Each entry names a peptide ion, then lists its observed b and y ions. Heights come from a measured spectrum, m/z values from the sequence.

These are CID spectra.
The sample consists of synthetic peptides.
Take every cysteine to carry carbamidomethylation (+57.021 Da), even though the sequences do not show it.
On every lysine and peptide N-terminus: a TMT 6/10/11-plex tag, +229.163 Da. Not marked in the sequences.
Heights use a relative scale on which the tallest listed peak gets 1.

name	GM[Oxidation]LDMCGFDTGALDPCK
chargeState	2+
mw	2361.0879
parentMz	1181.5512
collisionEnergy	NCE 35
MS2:
376.276|0.066 "y1"
536.306|0.016 "y2"
633.359|1.000 "y3"
662.338|0.049 "b4"
748.386|0.033 "y4"
793.379|0.016 "b5"
861.470|0.033 "y5"
953.409|0.016 "b6"
989.529|0.033 "y7"
1090.576|0.197 "y8"
1157.499|0.016 "b8"
1205.603|0.033 "y9"
1272.526|0.131 "b9"
1409.693|0.033 "y11"
1501.632|0.016 "b12"
1569.724|0.016 "y12"
1614.716|0.033 "b13"
1700.764|0.082 "y13"
1729.743|0.394 "b14"
//

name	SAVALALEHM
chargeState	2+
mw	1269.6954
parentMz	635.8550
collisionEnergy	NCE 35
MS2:
287.117|0.310 "y2"
317.202|0.010 "b1"
388.239|0.030 "b2"
416.160|0.070 "y3"
487.308|0.080 "b3"
529.244|0.070 "y4"
558.345|0.160 "b4"
561.329|0.670 "b9 2+"
600.281|0.070 "y5"
671.429|0.220 "b5"
713.365|0.030 "y6"
742.466|0.460 "b6"
784.402|0.030 "y7"
855.550|0.360 "b7"
883.471|0.020 "y8"
954.508|0.010 "y9"
984.593|1.000 "b8"
//

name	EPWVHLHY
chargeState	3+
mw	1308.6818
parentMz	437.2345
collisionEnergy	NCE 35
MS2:
182.081|0.440 "y1"
285.145|0.540 "y4 2+"
319.140|0.330 "y2"
334.679|0.320 "y5 2+"
359.213|0.480 "b1"
427.719|0.160 "y6 2+"
432.224|0.050 "y3"
439.740|0.080 "b5 2+"
456.266|0.210 "b2"
476.245|0.560 "y7 2+"
496.282|0.500 "b6 2+"
564.811|1.000 "b7 2+"
569.283|0.760 "y4"
642.345|0.720 "b3"
668.352|0.280 "y5"
741.413|0.450 "b4"
878.472|0.040 "b5"
991.556|0.130 "b6"
//

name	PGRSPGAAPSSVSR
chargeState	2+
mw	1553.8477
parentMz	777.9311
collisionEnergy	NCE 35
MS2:
384.244|0.010 "b2"
416.220|0.010 "y9 2+"
448.251|0.010 "y4"
540.346|0.070 "b3"
554.309|0.020 "b10 2+"
586.313|0.010 "y12 2+"
597.825|0.080 "b11 2+"
614.823|0.030 "y13 2+"
627.378|0.040 "b4"
632.336|0.040 "y6"
647.359|0.070 "b12 2+"
690.875|0.090 "b13 2+"
703.373|0.060 "y7"
724.430|1.000 "b5"
831.432|0.020 "y9"
852.489|0.030 "b7"
923.526|0.060 "b8"
928.485|0.180 "y10"
1015.517|0.100 "y11"
1293.711|0.020 "b12"
1380.743|0.060 "b13"
//

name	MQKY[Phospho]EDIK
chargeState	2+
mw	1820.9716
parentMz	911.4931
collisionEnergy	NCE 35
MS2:
361.211|0.040 "b1"
376.276|0.170 "y1"
488.733|0.050 "y5 2+"
489.269|0.930 "b2"
604.387|0.100 "y3"
609.803|0.010 "b5 2+"
667.362|0.160 "y6 2+"
723.859|0.130 "b7 2+"
733.429|0.040 "y4"
846.527|0.080 "b3"
976.459|0.040 "y5"
1089.557|0.030 "b4"
1218.599|0.110 "b5"
1333.626|1.000 "b6"
1446.710|0.130 "b7"
//

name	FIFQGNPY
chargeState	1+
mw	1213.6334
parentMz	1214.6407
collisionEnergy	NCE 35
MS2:
377.239|0.040 "b1"
490.323|0.110 "b2"
637.391|0.110 "b3"
725.325|0.010 "y6"
765.450|0.210 "b4"
822.471|0.140 "b5"
936.514|1.000 "b6"
1033.567|0.070 "b7"
//

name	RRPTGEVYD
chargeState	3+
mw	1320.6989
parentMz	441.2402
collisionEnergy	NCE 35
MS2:
134.045|0.030 "y1"
297.108|0.080 "y2"
399.251|0.020 "b5 2+"
463.772|0.400 "b6 2+"
513.306|1.000 "b7 2+"
582.241|0.010 "y5"
594.838|0.830 "b8 2+"
//

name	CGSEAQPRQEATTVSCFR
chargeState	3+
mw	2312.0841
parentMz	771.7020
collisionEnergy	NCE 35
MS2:
322.187|0.030 "y2"
390.201|0.060 "b1"
435.711|0.010 "y7 2+"
447.222|0.050 "b2"
471.229|0.020 "y8 2+"
482.218|0.040 "y3"
534.254|0.080 "b3"
535.750|0.040 "y9 2+"
558.277|0.230 "b8 2+"
569.250|0.110 "y4"
599.780|0.040 "y10 2+"
622.306|0.060 "b9 2+"
663.297|0.450 "b4"
668.318|0.090 "y5"
677.830|0.090 "y11 2+"
686.827|0.270 "b10 2+"
722.346|0.150 "b11 2+"
726.357|0.320 "y12 2+"
734.334|0.230 "b5"
790.386|0.040 "y13 2+"
823.394|0.130 "b13 2+"
825.904|1.000 "y14 2+"
862.393|0.410 "b6"
870.414|0.130 "y7"
872.928|0.150 "b14 2+"
890.426|0.040 "y15 2+"
916.444|0.170 "b15 2+"
933.942|0.050 "y16 2+"
941.451|0.320 "y8"
959.445|0.030 "b7"
962.453|0.370 "y17 2+"
996.459|0.140 "b16 2+"
1069.993|0.200 "b17 2+"
1070.494|0.320 "y9"
1198.552|0.110 "y10"
1243.605|0.010 "b9"
//

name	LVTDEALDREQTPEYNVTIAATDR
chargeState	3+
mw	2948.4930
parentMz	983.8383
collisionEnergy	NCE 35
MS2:
343.254|0.088 "b1"
442.323|0.088 "b2"
462.231|0.035 "y4"
533.268|0.070 "y5"
543.370|0.035 "b3"
562.291|0.035 "y10 2+"
621.848|0.105 "b9 2+"
646.352|0.070 "y6"
658.397|0.421 "b4"
675.338|0.035 "y12 2+"
686.370|0.088 "b10 2+"
725.862|0.070 "y13 2+"
747.400|0.158 "y7"
750.399|0.175 "b11 2+"
787.440|0.193 "b5"
789.892|0.070 "y14 2+"
800.923|0.123 "b12 2+"
846.468|0.140 "y8"
849.449|0.035 "b13 2+"
854.413|0.053 "y15 2+"
858.477|0.175 "b6"
913.970|0.263 "b14 2+"
932.463|1.000 "y16 2+"
960.511|0.123 "y9"
971.561|0.123 "b7"
989.977|0.035 "y17 2+"
995.502|0.035 "b15 2+"
1046.519|0.053 "y18 2+"
1052.523|0.140 "b16 2+"
1082.037|0.281 "y19 2+"
1086.588|0.316 "b8"
1102.058|0.105 "b17 2+"
1123.574|0.193 "y10"
1146.559|0.684 "y20 2+"
1152.581|0.158 "b18 2+"
1204.072|0.088 "y21 2+"
1244.642|0.070 "b20 2+"
1254.596|0.281 "y22 2+"
1280.161|0.070 "b21 2+"
1304.130|0.456 "y23 2+"
1330.684|0.035 "b22 2+"
1349.670|0.228 "y12"
1371.732|0.018 "b10"
1388.198|0.614 "b23 2+"
1450.717|0.105 "y13"
1499.790|0.053 "b11"
1578.776|0.053 "y14"
1600.838|0.053 "b12"
1707.818|0.053 "y15"
1989.997|0.018 "b15"
//

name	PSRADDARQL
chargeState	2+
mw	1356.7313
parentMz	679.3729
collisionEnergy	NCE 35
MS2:
378.714|0.020 "b5 2+"
436.227|0.030 "b6 2+"
471.746|0.010 "b7 2+"
487.299|0.920 "y4"
549.796|0.160 "b8 2+"
570.356|0.020 "b3"
602.326|0.250 "y5"
613.826|0.160 "b9 2+"
641.393|0.020 "b4"
756.420|0.280 "b5"
788.390|0.020 "y7"
871.447|1.000 "b6"
//

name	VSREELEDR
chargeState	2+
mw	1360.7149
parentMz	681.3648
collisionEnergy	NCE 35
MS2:
290.146|0.230 "y2"
329.239|0.020 "b1"
416.271|0.020 "b2"
532.273|0.140 "y4"
536.795|0.030 "b7 2+"
572.372|0.040 "b3"
594.309|0.420 "b8 2+"
661.315|0.060 "y5"
701.414|0.070 "b4"
790.358|0.040 "y6"
830.457|0.160 "b5"
943.541|0.030 "b6"
1033.491|0.010 "y8"
1072.584|0.500 "b7"
1187.611|1.000 "b8"
//

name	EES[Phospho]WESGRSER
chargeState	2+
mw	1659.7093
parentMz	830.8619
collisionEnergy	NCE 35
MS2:
304.162|0.030 "y2"
346.178|0.010 "y6 2+"
359.213|0.110 "b1"
391.194|0.040 "y3"
410.699|0.010 "y7 2+"
488.255|0.310 "b2"
503.739|0.030 "y8 2+"
547.295|0.030 "y4"
587.238|1.000 "y9 2+"
604.316|0.110 "y5"
635.769|0.030 "b8 2+"
655.254|0.040 "b3"
679.285|0.020 "b9 2+"
691.348|0.170 "y6"
743.806|0.160 "b10 2+"
820.391|0.010 "y7"
841.333|0.010 "b4"
970.376|0.080 "b5"
1006.470|0.070 "y8"
1057.408|0.020 "b6"
1114.429|0.020 "b7"
1173.468|0.140 "y9"
1270.530|0.020 "b8"
1302.511|0.030 "y10"
1486.605|0.060 "b10"
//